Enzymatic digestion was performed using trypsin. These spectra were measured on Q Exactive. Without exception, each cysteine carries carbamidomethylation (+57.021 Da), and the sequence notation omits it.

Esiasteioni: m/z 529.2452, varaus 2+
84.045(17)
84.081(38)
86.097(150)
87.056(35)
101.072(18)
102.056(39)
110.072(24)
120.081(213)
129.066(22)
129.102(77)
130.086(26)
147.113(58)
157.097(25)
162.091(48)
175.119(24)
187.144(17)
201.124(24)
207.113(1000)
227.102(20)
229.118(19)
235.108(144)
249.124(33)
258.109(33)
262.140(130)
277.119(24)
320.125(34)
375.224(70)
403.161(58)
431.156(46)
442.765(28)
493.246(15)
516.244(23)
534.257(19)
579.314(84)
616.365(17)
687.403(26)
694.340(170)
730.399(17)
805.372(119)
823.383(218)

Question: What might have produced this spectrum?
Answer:
- SFEDGFIDK - 99%

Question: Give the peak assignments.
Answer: y_1 = 147.113, y_2 = 262.140, y_3 = 375.224, y_5 = 579.314, y_6 = 694.340, y_7 = 823.383, b_2 = 235.108, y_1-H2O = 129.102, y_1-NH3 = 130.086, y_7-H2O = 805.372, a_2 = 207.113, internal-ID-CO = 201.124, internal-ID = 229.118, internal-FE-CO = 249.124, internal-FE = 277.119, internal-DGF = 320.125, immonium E-H2O = 84.045, immonium K-NH3 = 84.081, immonium L/I = 86.097, immonium E = 102.056, immonium F = 120.081

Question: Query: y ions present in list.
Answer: y1, y2, y3, y5, y6 and y7.